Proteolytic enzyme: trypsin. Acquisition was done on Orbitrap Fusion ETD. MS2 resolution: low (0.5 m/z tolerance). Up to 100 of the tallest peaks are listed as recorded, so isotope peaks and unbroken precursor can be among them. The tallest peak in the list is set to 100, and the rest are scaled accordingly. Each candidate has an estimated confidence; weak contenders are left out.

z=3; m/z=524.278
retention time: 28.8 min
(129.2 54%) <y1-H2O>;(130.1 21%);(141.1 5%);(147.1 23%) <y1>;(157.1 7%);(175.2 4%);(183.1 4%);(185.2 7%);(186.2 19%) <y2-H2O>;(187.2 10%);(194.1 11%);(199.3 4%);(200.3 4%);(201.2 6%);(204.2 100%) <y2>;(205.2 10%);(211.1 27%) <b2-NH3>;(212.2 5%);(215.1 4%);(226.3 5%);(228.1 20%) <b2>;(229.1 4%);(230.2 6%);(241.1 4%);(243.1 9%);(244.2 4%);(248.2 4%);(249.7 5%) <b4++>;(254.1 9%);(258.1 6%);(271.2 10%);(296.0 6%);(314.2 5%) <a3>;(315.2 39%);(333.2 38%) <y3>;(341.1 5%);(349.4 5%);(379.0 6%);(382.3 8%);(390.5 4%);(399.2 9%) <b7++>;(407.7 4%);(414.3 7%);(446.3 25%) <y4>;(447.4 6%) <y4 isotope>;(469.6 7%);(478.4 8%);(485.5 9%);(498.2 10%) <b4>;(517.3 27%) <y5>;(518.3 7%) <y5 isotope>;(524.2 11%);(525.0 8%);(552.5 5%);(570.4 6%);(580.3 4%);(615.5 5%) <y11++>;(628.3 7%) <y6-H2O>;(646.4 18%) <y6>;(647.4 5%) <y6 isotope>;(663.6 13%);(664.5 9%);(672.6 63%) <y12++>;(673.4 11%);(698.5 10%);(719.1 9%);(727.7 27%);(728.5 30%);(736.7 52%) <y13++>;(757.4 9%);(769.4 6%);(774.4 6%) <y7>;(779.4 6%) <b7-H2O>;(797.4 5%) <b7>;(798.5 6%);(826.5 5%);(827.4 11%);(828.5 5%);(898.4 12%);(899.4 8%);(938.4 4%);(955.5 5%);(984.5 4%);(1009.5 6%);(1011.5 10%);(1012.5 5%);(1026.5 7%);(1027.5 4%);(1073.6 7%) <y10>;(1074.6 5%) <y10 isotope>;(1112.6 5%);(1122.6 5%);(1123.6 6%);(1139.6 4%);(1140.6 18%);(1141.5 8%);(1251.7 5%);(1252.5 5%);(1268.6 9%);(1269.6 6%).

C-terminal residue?
That is lysine (K).

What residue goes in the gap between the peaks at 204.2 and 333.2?
Here the gap is 129.0, a match for glutamate (E) with its residue mass of 129.0.

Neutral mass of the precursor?
The neutral mass is 1569.812 Da, from (m/z − 1.00728) × 3.

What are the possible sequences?
VQNRPTTQEALEGK
Certainty: very strong, 99%
Next best: none

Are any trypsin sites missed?
No missed sites.

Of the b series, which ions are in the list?
b2, b4 and b7.

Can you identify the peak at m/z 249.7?
The m/z 249.7 peak is b4++, meaning the first 4 residues (VQNR), charge 2+.

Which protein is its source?
Carbohydrate-binding family 6 protein (NU08_3368, A0A444VW41, Flavobacterium anhuiense), residues 301 to 314 (not unique: other genes encoding it, 2).